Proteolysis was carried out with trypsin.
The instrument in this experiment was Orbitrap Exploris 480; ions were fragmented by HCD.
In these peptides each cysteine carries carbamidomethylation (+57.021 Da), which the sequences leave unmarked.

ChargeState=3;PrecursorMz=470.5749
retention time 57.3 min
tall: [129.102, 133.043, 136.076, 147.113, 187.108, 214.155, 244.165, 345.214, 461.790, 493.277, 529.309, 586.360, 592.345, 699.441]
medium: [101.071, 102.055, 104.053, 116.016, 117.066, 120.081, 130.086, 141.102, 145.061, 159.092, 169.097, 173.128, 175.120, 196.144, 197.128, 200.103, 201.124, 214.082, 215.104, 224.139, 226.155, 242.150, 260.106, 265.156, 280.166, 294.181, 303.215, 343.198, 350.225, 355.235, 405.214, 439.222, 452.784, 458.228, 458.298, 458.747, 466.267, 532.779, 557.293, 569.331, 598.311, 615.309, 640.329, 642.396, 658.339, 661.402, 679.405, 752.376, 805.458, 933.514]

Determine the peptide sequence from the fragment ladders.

The neutral mass of the precursor (m/z 470.5749, 3+) is 1408.703 Da.

We read the y series from the C-terminus, starting from water plus a proton (19.018):
y1 147.113: +128.095 = K
y2 294.181: +147.068 = F
y4 493.277: +199.096 = a gap (could be A + Q, in either order)
y5 592.345: +99.068 = V
y6 752.376: +160.031 = C(+57.02)
MH+ - last y ion: 657.33 = an unresolved gap

b fragments, read from the N-terminus, starting with one proton (1.007):
b2 215.104: +214.097 = a gap (could be D + V, in either order)
b3 343.198: +128.094 = K
b4 458.228: +115.030 = D
b5 557.293: +99.065 = V
b6 658.339: +101.046 = T

Putting the steps together: <214.097>KDVTCV<199.096>FK. This is not a full sequence.

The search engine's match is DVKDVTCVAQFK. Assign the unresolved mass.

214.097 Da is DV, whose residues add up to 214.095.
199.096 Da is AQ, whose residues add up to 199.096.
Its calculated mass is 1408.702 Da, and the precursor gives 1408.703.

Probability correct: 99%
Fragment matches:
- 101.071: Q immonium
- 120.081: F immonium
- 129.102: y1-H2O
- 130.086: y1-NH3
- 133.043: C(cam) immonium
- 147.113: y1
- 187.108: a2
- 215.104: b2
- 294.181: y2
- 343.198: b3
- 405.214: y3-NH3
- 458.228: b4
- 493.277: y4
- 557.293: b5
- 592.345: y5
- 598.311: y10 2+
- 640.329: b6-H2O
- 658.339: b6
- 752.376: y6
Apparently also in the isolation window: QLLQITPK (2+, m/z 470.80): b2 242.150, y2 244.165, y3 345.214, b3 355.235, y4 458.298, y6 699.441